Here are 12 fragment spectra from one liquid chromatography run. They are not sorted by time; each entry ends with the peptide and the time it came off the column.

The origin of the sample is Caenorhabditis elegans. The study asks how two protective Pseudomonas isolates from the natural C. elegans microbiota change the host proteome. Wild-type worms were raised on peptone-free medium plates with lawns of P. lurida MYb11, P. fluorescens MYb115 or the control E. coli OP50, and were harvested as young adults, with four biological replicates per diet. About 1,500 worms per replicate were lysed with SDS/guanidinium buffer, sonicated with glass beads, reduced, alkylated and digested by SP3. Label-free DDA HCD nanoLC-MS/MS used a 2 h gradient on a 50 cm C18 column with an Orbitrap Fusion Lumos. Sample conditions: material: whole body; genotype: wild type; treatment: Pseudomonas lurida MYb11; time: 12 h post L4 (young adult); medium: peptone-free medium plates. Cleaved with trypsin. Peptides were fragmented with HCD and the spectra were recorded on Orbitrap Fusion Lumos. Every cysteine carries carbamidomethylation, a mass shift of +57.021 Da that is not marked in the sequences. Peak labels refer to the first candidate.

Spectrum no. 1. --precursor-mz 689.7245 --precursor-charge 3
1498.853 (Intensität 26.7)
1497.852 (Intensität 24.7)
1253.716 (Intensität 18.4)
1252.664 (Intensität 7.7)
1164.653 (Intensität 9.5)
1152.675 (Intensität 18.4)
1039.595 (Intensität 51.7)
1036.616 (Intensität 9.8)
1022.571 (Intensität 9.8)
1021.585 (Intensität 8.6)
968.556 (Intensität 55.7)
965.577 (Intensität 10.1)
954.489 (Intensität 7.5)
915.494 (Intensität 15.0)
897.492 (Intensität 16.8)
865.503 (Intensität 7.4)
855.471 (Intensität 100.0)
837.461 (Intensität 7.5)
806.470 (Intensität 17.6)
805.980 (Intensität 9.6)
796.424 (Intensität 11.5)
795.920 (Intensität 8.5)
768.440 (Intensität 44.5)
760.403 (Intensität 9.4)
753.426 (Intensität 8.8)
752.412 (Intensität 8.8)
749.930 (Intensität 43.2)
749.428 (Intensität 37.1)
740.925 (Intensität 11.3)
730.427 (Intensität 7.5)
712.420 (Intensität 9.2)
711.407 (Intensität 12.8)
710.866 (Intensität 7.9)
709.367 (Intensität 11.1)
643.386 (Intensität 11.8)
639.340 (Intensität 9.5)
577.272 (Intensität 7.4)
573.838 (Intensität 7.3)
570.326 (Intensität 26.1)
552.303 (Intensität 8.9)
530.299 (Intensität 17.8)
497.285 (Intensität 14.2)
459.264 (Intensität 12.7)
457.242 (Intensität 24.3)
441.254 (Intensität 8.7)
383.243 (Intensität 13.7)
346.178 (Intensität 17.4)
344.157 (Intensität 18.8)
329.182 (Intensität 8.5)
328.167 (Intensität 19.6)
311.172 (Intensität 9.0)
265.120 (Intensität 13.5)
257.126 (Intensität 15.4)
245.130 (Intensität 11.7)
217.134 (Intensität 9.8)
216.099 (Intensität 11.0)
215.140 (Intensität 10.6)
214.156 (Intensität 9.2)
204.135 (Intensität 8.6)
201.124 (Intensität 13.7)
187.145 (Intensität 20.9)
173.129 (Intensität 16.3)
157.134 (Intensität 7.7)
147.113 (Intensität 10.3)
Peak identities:
147.11,y1
173.13,a2
187.15,internal TL-28
201.12,b2
215.14,internal TL
216.10,internal SQ
217.13,internal PF-28
245.13,internal PF
257.13,internal QQ
311.17,b3-18
328.17,internal PFT-18
329.18,b3
344.16,internal SQQ
346.18,internal PFT
383.24,y3
457.24,b4
459.26,internal LPFT
497.29,y4
530.30,internal PFTLA
570.33,b5
643.39,internal PFTLAL
749.43,y14(2+)
749.93,y14(2+) isotope
768.44,y7
837.46,y8-18
855.47,y8
897.49,b8-18
915.49,b8
968.56,y9
1021.59,y10-18
1022.57,y10-17
1039.60,y10
1152.68,y11
1253.72,y12
1497.85,y14
1498.85,y14 isotope
Peptide call: LSQQLPFTLALSGTLNHVK - secure
Recorded at 137.1 min

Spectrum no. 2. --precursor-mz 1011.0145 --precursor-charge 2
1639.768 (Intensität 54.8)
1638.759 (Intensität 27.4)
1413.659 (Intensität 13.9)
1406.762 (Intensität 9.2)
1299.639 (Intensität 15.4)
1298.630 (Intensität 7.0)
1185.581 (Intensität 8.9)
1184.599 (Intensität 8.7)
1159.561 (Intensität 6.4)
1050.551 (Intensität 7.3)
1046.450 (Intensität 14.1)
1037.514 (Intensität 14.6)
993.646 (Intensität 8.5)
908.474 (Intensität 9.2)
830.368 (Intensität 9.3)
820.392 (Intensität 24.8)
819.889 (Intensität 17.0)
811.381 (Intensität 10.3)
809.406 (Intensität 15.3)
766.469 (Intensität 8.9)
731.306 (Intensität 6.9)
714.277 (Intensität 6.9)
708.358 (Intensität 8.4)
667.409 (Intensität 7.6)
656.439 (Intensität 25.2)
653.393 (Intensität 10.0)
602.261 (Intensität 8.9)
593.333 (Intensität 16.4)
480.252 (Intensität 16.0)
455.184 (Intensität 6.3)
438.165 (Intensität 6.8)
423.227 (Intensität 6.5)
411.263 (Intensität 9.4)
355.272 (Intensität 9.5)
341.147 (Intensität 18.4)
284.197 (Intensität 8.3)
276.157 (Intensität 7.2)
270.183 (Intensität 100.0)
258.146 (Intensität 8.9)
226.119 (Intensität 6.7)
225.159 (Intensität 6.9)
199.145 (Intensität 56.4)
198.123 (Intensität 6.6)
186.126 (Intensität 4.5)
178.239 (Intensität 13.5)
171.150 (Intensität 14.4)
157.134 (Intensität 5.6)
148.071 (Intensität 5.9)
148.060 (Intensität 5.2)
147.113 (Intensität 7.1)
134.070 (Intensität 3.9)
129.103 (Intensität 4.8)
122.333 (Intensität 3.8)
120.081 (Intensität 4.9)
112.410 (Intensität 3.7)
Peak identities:
120.08,imm(F)
129.10,y1-18
147.11,y1
171.15,a2
198.12,internal PQ-28
199.15,b2
226.12,internal PQ
258.15,y2-18
270.18,b3
276.16,y2
284.20,internal VAL
341.15,internal PQD
423.23,y3
480.25,y4
593.33,y5
602.26,internal PQDNF
708.36,y6
731.31,internal PQDNFE
809.41,y7
811.38,y14-17(2+)
819.89,y14(2+)
820.39,y14(2+) isotope
908.47,y8
1037.51,y9
1184.60,y10
1298.63,y11
1413.66,y12
1638.76,y14
Peptide call: VVALPQDNFEVTDIGFEK - secure
Recorded at 137.8 min

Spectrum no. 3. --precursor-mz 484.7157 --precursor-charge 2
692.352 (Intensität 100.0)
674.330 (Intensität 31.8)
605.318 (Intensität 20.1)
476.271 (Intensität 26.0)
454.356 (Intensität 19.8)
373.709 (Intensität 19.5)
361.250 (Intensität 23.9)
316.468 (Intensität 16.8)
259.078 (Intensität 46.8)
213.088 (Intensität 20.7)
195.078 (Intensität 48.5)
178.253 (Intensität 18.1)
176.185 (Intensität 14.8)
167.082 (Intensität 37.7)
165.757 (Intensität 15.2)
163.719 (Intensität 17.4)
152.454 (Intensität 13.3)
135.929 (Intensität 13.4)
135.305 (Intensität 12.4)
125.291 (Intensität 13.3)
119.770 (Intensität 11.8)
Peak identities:
213.09,b2-64
259.08,b2-18
361.25,y3
476.27,y4
605.32,y5
674.33,y6-18
692.35,y6
Peptide call: EM(ox)SEDTLK - secure
Recorded at 26.2 min

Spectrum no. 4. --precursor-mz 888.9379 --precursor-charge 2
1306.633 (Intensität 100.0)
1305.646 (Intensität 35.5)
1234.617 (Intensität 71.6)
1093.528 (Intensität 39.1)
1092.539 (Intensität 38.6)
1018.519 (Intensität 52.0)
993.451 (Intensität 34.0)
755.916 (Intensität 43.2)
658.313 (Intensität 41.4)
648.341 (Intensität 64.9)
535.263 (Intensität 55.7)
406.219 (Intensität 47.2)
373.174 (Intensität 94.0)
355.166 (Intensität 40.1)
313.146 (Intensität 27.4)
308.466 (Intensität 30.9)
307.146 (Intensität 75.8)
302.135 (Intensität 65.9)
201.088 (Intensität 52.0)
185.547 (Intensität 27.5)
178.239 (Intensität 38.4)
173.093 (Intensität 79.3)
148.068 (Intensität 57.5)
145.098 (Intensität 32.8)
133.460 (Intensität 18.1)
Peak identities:
145.10,a2
173.09,b2
201.09,internal AE
302.14,b3
307.15,y2
355.17,b4-18
373.17,b4
406.22,y3
535.26,y4
648.34,y5
1018.52,y9
1234.62,y11
1305.65,y12
Peptide call: TAEAVASEEAAVIEVCK - secure
Recorded at 106.0 min

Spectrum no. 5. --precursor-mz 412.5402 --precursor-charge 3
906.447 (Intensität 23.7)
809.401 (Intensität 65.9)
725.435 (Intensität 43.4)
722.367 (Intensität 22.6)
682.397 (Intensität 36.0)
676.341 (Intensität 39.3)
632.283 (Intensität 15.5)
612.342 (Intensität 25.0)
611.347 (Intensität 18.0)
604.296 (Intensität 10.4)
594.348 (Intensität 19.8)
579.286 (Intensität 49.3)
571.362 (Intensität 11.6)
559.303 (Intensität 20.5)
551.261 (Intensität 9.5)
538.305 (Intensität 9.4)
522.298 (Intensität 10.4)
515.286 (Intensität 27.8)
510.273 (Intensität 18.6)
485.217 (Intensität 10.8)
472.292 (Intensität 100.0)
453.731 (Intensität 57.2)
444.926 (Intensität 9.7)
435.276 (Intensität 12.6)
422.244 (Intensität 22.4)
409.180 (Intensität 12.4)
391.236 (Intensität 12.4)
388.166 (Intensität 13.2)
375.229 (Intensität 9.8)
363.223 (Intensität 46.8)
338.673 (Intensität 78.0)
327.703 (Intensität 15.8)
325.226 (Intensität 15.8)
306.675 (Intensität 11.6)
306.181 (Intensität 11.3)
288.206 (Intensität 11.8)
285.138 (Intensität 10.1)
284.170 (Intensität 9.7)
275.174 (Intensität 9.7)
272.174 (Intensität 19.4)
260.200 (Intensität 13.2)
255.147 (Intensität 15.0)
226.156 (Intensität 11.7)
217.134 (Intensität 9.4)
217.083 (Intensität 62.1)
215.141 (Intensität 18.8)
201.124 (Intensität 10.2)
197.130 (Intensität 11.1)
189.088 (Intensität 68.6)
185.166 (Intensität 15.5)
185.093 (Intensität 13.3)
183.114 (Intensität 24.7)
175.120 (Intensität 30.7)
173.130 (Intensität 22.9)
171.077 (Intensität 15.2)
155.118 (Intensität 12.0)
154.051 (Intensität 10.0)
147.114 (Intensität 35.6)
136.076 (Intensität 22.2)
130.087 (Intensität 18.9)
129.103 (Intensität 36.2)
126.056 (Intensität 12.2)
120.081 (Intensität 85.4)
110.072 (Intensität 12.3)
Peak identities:
110.07,imm(H)
120.08,imm(F)
129.10,y1-18
130.09,y1-17
136.08,imm(Y)
147.11,y1
189.09,a2
217.08,b2
275.17,y2
388.17,internal SYH
422.24,y3
453.73,y7(2+)
485.22,internal PSYH
510.27,y8(2+)
559.30,y4
722.37,y5
809.40,y6
906.45,y7
Peptide call: SEIPSYHFQK - secure
Recorded at 71.4 min

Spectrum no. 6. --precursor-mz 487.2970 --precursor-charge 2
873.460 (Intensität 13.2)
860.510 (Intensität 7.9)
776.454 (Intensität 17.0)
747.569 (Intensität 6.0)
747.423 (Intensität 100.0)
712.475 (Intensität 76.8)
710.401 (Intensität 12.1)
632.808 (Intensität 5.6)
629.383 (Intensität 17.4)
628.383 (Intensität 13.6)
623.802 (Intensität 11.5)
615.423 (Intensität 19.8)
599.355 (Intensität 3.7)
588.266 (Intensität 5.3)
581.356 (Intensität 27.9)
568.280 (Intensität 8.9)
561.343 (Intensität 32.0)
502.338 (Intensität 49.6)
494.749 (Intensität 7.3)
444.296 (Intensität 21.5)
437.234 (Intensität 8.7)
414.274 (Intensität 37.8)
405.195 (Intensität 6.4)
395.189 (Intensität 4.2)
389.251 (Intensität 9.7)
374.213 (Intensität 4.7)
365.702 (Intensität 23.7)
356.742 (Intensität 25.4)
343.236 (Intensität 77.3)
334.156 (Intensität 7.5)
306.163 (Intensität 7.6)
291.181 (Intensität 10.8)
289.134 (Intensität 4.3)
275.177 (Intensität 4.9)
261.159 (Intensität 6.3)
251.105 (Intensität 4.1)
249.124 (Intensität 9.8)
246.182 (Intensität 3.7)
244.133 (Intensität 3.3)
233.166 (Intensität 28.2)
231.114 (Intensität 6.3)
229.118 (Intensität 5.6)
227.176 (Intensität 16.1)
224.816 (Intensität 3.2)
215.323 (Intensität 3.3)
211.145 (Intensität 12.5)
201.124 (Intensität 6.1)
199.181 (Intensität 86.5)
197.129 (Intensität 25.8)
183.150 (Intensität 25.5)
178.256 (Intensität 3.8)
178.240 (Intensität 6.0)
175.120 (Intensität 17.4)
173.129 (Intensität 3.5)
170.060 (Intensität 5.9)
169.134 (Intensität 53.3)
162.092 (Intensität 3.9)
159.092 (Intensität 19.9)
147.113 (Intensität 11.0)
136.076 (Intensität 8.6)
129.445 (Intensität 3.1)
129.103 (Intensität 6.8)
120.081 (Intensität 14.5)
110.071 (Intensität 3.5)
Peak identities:
120.08,imm(F)
129.10,y1-18
147.11,y1
159.09,imm(W)
169.13,internal PV-28
197.13,internal PV
199.18,a2
227.18,b2
246.18,y2
306.16,internal WF-28
334.16,internal WF
343.24,y3
365.70,y6-17(2+)
374.21,y6(2+)
405.20,internal WFA
414.27,y4
561.34,y5
710.40,b6-18
747.42,y6
860.51,y7
Peptide call: LIWFAPVK - secure
Recorded at 129.6 min

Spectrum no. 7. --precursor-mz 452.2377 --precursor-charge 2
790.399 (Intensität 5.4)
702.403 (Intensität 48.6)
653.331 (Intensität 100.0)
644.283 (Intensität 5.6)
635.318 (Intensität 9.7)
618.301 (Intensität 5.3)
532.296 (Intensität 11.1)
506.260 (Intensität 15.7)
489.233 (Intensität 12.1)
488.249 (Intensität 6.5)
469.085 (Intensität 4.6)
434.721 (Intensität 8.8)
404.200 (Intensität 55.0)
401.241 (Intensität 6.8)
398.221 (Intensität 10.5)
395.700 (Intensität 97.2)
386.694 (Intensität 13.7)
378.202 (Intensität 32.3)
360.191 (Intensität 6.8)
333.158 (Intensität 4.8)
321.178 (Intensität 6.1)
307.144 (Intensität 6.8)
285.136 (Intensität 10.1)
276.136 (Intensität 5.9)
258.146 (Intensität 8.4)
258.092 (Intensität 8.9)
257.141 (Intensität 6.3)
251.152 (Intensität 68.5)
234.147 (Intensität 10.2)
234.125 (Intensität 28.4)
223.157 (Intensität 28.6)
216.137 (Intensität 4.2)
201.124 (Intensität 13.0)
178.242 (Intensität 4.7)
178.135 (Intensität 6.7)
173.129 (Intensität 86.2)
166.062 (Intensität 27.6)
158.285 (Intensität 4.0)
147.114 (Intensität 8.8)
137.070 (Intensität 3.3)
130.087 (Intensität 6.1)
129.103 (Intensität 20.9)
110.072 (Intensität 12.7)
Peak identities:
110.07,imm(H)
129.10,y1-18
130.09,y1-17
147.11,y1
216.14,y2-18
223.16,a2
234.15,y2
251.15,b2
257.14,internal HF-28
276.14,internal FQ
285.14,internal HF
321.18,y3
333.16,internal FQG
360.19,y4-18
378.20,y4
386.69,y7-18(2+)
395.70,y7(2+)
398.22,b3
488.25,y5-18
489.23,y5-17
506.26,y5
635.32,y6-18
653.33,y6
790.40,y7
Peptide call: LHFQGSSK - secure
Recorded at 30.7 min

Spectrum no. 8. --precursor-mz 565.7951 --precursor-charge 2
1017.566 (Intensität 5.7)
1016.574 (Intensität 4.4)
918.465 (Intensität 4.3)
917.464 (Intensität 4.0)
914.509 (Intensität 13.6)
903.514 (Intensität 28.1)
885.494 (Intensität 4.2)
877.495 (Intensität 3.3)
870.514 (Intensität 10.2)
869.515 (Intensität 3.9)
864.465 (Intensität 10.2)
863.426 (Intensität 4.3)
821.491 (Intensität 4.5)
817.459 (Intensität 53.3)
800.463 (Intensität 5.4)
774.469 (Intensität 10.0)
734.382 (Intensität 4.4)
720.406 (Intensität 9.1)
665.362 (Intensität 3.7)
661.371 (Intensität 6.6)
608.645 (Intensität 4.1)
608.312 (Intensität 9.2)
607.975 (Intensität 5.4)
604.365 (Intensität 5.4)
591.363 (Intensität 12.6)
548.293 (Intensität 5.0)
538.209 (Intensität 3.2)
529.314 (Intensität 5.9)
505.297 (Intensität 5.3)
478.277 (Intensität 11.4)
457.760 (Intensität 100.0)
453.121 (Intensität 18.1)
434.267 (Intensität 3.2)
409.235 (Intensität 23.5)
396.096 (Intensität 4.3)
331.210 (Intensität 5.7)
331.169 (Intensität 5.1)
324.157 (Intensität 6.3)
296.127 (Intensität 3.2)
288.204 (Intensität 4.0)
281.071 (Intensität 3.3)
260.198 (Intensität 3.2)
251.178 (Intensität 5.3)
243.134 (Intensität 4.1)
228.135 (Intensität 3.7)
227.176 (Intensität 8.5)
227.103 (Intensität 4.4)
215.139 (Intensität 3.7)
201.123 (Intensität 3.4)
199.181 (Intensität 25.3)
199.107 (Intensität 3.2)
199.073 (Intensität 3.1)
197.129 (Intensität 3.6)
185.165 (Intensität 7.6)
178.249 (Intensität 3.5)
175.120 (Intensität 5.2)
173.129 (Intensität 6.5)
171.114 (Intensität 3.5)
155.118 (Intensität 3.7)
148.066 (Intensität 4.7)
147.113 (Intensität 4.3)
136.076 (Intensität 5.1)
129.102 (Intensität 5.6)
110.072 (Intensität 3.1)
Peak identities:
175.12,y1
199.07,b2-18
199.11,internal PE-28
215.14,internal EI-28
227.10,internal PE
243.13,internal EI
296.13,b3-18
324.16,internal PPE
331.21,y3
409.24,y7(2+)
457.76,y8(2+)
478.28,y4
591.36,y5
720.41,y6
817.46,y7
914.51,y8
Peptide call: ESPPEIFGVR - secure
Recorded at 105.9 min

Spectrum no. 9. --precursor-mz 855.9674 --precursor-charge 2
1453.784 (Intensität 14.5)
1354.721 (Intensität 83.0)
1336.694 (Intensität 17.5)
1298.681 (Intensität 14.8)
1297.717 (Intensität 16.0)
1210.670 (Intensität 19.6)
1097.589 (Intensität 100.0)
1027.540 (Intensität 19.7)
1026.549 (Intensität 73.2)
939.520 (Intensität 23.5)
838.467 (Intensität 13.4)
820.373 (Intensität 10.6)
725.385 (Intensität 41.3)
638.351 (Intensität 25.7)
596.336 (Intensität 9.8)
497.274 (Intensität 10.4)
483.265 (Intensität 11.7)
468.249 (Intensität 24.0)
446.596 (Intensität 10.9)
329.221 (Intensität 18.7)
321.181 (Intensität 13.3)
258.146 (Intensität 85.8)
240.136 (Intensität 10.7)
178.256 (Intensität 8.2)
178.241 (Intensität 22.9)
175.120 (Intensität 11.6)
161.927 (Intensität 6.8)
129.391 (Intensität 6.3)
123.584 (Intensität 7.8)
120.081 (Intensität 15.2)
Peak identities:
120.08,imm(F)
240.14,b3-18
258.15,b3
321.18,y3
468.25,y4
483.27,b6-18
596.34,b7-18
638.35,y6
725.39,y7
838.47,y8
939.52,y9
1026.55,y10
1097.59,y11
1210.67,y12
1297.72,y13
1336.69,y14-18
1354.72,y14
1453.78,y15
Peptide call: SGLVGSIASTISGLFSSK - secure
Recorded at 168.7 min

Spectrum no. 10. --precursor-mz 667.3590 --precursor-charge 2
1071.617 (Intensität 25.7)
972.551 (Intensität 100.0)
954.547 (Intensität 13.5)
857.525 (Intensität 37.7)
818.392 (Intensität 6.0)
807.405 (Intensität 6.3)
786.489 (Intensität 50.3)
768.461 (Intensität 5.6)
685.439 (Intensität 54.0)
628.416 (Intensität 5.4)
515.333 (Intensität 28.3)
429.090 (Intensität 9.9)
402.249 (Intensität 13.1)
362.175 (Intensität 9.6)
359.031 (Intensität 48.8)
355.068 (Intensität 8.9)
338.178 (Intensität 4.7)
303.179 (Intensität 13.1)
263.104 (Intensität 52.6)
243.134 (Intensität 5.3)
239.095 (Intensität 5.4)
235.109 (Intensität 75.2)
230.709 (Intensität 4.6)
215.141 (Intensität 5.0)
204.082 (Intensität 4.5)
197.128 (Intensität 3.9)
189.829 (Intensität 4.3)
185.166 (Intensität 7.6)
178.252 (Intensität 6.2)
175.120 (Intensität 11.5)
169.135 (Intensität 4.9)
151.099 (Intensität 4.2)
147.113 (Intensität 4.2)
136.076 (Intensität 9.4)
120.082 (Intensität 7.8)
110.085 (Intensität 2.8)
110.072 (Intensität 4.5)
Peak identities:
120.08,imm(F)
175.12,y1
235.11,a2
263.10,b2
303.18,y2
362.18,b3
402.25,y3
515.33,y4
628.42,y5
685.44,y6
786.49,y7
857.53,y8
954.55,y9-18
972.55,y9
1071.62,y10
Peptide call: DFVDATGILVQR - secure
Recorded at 129.5 min

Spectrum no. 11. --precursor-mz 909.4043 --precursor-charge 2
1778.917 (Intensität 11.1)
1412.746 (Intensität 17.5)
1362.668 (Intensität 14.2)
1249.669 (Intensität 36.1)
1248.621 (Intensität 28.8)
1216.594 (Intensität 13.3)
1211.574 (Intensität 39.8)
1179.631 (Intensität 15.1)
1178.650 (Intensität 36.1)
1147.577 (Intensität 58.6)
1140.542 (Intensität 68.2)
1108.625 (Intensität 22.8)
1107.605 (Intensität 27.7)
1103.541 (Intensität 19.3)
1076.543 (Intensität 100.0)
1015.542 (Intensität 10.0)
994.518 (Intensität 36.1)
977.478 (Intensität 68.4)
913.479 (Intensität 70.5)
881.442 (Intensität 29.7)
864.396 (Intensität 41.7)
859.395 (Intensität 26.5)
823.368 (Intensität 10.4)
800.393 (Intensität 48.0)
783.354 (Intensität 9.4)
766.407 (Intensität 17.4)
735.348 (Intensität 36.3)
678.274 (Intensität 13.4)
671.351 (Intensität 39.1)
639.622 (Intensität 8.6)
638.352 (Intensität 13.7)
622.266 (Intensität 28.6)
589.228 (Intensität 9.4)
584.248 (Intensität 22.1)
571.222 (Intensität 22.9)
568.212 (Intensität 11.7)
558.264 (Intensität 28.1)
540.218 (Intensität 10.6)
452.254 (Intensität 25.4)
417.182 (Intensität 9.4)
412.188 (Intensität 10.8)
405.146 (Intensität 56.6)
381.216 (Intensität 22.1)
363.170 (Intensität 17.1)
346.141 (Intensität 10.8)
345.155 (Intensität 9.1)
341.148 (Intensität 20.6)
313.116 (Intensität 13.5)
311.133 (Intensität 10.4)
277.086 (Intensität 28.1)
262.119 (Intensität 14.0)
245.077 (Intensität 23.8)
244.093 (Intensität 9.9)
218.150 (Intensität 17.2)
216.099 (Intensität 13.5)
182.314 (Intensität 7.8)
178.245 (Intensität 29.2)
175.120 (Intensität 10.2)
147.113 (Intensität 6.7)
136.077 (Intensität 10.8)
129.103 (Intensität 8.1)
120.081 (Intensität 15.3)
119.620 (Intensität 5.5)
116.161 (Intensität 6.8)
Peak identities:
120.08,imm(F)
136.08,imm(Y)
175.12,y1
245.08,b2
345.16,internal FNT-18
363.17,internal FNT
558.26,y6-64
589.23,b5-18
622.27,y6
671.35,y7-64
678.27,b6
735.35,y7
800.39,y8-64
864.40,y8
913.48,y9-64
977.48,y9
1076.54,y10-64
1140.54,y10
1147.58,y11-64
1211.57,y11
1248.62,y12-64
1362.67,y13-64
Peptide call: EDFNTAYLELGGM(ox)GER - secure
Probably mixed in: M(ox)EQYAALIDQSVAYAK (2+, m/z 908.94): y1 147.11, y2 218.15, b2 277.09, y3 381.22, b3 405.15, y4 452.25, b4 568.21, y6 638.35, b7 823.37, y8 881.44, y9 994.52, y10 1107.61, y11 1178.65, y13 1412.75
Recorded at 119.1 min

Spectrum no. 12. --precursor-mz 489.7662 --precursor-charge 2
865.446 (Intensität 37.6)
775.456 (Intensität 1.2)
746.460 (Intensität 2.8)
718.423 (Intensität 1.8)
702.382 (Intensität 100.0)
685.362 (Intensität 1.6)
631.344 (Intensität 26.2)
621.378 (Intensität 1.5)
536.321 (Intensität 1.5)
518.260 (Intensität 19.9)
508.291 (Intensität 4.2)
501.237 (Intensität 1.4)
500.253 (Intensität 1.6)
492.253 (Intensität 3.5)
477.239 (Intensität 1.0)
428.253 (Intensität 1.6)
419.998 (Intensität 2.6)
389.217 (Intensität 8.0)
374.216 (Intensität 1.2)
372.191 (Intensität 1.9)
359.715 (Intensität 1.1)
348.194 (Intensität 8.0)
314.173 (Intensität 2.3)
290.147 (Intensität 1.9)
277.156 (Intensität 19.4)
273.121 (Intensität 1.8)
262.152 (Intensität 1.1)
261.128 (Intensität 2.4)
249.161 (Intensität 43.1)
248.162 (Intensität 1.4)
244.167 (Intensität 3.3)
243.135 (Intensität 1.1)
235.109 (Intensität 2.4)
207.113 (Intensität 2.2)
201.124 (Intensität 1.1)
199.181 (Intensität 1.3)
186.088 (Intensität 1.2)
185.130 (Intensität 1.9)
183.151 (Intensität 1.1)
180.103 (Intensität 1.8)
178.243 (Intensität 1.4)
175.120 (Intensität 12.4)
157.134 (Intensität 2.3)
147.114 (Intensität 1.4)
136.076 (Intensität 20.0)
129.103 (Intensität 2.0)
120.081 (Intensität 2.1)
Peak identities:
136.08,imm(Y)
157.13,internal AI-28
175.12,y1
185.13,internal AI
207.11,internal YA-28
235.11,internal YA
243.14,internal IE
249.16,a2
273.12,y2-17
277.16,b2
290.15,y2
314.17,internal AIE
348.19,b3
372.19,y3-17
389.22,y3
477.24,internal YAIE
500.25,y4-18
501.24,y4-17
518.26,y4
631.34,y5
702.38,y6
865.45,y7
Peptide call: IYAIEVDR - secure
Recorded at 83.5 min